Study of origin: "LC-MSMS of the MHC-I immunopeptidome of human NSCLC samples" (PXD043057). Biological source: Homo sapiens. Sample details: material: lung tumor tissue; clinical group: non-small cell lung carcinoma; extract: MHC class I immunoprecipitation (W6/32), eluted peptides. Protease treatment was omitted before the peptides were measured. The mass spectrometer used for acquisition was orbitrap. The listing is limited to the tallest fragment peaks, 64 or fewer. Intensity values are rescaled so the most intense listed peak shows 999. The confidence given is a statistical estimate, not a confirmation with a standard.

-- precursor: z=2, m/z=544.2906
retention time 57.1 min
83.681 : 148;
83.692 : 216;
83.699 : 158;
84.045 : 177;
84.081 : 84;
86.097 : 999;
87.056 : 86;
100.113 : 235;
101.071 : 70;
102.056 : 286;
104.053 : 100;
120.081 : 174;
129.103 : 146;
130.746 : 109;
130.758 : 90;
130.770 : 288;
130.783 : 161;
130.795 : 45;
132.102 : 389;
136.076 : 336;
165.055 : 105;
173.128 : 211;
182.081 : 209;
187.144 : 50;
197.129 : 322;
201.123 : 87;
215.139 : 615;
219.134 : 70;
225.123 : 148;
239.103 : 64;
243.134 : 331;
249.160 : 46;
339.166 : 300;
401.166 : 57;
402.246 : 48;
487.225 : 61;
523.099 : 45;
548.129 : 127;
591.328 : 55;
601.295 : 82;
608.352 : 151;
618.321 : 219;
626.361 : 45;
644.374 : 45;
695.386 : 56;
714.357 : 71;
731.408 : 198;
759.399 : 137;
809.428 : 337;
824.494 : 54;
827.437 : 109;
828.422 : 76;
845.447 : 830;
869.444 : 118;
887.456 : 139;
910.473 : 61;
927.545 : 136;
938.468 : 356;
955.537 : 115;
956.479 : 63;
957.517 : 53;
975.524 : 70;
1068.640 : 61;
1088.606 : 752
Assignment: ELNLRSNEL, 99%
Modified residues: none
Elemental formula: C45H78N14O17
Monoisotopic mass: 1086.5669 Da
Protein: Ribonuclease inhibitor (RNH1, P13489)
Taxon: Homo sapiens
Matched peaks: 132.102 (y1), 618.321 (y5), 731.408 (y6), 845.447 (y7), 243.134 (b2), 626.361 (b5), 827.437 (b7), 956.479 (b8), 601.295 (y5-NH3), 828.422 (y7-NH3), 225.123 (b2-H2O), 339.166 (b3-H2O), 608.352 (b5-H2O), 695.386 (b6-H2O), 809.428 (b7-H2O), 938.468 (b8-H2O), 102.056 (a1), 215.139 (a2), 487.225 (internal RSNE), 84.045 (imm E-H2O), 86.097 (imm L/I), 87.056 (imm N)